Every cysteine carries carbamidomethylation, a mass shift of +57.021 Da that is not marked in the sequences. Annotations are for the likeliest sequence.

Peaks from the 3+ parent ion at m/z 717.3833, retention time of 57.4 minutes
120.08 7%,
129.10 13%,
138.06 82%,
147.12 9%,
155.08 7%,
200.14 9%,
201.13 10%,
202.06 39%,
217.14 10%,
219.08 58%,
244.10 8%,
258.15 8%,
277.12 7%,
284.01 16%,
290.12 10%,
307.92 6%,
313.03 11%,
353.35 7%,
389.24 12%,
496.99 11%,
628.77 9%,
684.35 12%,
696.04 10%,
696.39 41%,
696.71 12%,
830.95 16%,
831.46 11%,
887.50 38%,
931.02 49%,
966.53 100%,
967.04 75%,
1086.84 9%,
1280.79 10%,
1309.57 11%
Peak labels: 147.12 -> y1+ +K; 389.24 -> y3+ +IE; 830.95 -> y14++; 887.50 -> y15++ +L; 931.02 -> y16++ +S; 966.53 -> y17++ +A; 219.08 -> b2+ +AM[Oxidation]; 290.12 -> b3+ +A; 129.10 -> y1-H2O+; 258.15 -> y2-H2O+; 155.08 -> b2-CH4SO+; 201.13 -> int. SL; 244.10 -> int. NE; 277.12 -> int. EF; 120.08 -> imm F
Best match: AM[Oxidation]ASLDNEFVLRLEGVIEK - 0.90
Chemical formula: C94H156N24O31S | Monoisotopic mass: 2149.1089 Da | Error: +8.9 ppm | From protein: Receptor-interacting serine/threonine-protein kinase 3 (RIPK3, Q9Y572) | Precursor neutral mass: 2149.128 Da

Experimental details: Taxon: Homo sapiens. Proteins were cut into peptides with trypsin. Dissociation method: HCD.